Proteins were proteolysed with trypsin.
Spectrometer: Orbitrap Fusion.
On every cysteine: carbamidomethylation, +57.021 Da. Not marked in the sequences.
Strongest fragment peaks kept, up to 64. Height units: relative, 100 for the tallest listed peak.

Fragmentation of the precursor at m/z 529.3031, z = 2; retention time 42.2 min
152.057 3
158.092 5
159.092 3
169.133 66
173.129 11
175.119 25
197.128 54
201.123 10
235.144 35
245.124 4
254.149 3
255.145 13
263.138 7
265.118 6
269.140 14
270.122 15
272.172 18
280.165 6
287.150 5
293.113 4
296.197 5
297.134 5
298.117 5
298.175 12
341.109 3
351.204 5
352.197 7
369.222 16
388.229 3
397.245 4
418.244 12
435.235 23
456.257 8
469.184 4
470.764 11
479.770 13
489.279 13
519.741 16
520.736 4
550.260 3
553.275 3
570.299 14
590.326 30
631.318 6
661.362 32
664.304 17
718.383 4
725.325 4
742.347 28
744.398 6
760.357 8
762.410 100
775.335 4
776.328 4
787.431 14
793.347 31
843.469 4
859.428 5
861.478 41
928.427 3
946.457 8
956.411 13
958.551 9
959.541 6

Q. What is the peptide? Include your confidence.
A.
1. VPVTATAGVSR 0.99

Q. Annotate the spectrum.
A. 762.410 is y8, 169.133 is a2, 197.128 is b2, 861.478 is y9, 661.362 is y7, 590.326 is y6, 175.119 is y1, 479.770 is y10^2, 489.279 is y5, 298.175 is int PVT, 418.244 is y4, 470.764 is y10-H2O^2, 173.129 is int VT-CO, 201.123 is int VT, 280.165 is int PVT-H2O, 744.398 is y8-H2O, 287.150 is y6-NH3^2, 296.197 is b3, 158.092 is y1-NH3, 843.469 is y9-H2O, 245.124 is y2-NH3, 397.245 is b4
Probably mixed in: VYENDYPR/2 at m/z 528.24, with 263.138 is b2, 272.172 is y2, 435.235 is y3, 550.260 is y4, 664.304 is y5, 793.347 is y6, 956.411 is y7